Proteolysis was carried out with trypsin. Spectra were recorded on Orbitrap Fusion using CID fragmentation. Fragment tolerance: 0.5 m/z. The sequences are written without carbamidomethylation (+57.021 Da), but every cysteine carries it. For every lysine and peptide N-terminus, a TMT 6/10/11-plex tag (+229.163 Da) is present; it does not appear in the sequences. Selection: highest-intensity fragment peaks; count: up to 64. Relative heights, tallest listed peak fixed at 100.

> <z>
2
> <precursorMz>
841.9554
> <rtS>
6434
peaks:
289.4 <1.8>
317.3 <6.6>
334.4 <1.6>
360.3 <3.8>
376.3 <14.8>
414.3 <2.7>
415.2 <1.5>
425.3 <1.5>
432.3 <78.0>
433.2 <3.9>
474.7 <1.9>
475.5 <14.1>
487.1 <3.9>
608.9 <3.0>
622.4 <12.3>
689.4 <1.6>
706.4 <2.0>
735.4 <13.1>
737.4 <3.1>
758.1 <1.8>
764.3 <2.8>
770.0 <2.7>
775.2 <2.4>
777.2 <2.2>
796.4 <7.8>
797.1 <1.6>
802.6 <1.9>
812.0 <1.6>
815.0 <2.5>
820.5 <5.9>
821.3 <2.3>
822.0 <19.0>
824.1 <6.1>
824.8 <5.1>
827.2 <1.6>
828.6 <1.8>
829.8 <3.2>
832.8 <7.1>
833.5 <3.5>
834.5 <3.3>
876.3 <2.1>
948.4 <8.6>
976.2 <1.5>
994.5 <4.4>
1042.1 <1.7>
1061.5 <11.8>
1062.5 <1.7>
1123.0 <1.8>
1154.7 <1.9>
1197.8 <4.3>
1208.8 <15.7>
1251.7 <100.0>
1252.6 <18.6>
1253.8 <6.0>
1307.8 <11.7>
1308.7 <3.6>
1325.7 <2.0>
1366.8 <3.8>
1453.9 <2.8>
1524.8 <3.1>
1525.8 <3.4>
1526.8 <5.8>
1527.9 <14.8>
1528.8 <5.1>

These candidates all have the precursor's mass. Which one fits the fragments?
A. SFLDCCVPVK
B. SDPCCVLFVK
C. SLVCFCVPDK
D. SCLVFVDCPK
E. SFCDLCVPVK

Answer: B
b and y ions matched in the spectrum: 6 for A, 16 for B, 8 for C, 6 for D and 6 for E.

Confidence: almost certain
Matched peaks:
1251.7 y8
432.3 b2
1252.6 y8 iso1
1208.8 b8
376.3 y1
475.5 y2
735.4 y4
622.4 y3
1061.5 b7
1307.8 b9
948.4 b6
317.3 b1
994.5 y6
433.2 b2 iso1
1366.8 y9
1308.7 b9 iso1
414.3 b2-H2O
1062.5 b7 iso1